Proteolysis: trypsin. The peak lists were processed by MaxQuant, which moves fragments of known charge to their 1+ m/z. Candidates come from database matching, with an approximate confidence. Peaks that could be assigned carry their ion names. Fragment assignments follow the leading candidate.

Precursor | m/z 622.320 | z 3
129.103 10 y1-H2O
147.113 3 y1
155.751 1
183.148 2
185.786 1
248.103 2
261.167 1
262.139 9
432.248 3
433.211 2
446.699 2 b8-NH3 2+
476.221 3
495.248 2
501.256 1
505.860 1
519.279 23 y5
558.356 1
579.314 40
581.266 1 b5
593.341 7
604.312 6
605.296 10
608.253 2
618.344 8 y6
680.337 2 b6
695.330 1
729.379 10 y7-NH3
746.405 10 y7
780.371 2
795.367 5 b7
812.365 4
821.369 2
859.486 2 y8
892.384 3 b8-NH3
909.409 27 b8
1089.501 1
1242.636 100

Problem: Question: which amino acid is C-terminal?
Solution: K, that is, lysine.

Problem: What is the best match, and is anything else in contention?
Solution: TVHENVDNPLQVPSTSK [99%]

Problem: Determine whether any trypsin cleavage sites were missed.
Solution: It has none.

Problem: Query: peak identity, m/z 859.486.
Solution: m/z 859.486 is identified as y8, representing the last 8 residues (LQVPSTSK), charge 1+.